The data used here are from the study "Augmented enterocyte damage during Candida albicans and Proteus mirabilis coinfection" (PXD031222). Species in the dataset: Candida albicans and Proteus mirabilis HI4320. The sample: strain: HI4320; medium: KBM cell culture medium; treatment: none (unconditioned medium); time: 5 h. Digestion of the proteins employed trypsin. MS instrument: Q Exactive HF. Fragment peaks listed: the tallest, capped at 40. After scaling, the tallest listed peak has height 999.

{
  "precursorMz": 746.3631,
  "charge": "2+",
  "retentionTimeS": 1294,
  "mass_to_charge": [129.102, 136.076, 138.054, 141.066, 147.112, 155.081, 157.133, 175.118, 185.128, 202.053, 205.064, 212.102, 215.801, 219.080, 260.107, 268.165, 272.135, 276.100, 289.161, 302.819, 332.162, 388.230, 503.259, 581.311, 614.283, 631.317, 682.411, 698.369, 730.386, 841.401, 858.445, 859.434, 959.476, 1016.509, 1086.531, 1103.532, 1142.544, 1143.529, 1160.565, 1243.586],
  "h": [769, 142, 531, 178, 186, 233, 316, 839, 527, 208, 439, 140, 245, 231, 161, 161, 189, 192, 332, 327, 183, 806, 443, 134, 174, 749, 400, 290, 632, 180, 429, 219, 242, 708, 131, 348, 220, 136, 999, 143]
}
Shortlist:
* IAM[Oxidation]GSGTQVQDVNR, high, 99%
Modified residues: oxidation on M3
Formula: C59H102N20O23S
Cleavages seen: 12 of 13
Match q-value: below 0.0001
Protein match: Signal recognition particle protein (ffh, B4EUW3)
Species: Proteus mirabilis
Neutral mass: 1490.712 Da
Order not fixed by the main ion series: I1-A2
Peak annotations:
175.118  y1
289.161  y2
388.230  y3
503.259  y4
631.317  y5
730.386  y6
858.445  y7
959.476  y8
1016.509  y9
1103.532  y10
1160.565  y11
185.128  b2
332.162  b3
272.135  y2-NH3
614.283  y5-NH3
841.401  y7-NH3
1086.531  y10-NH3
1142.544  y11-H2O
1143.529  y11-NH3
268.165  b3-CH4SO
157.133  a2
205.064  M[Oxidation]G internal
219.080  AM[Oxidation] internal
276.100  AM[Oxidation]G internal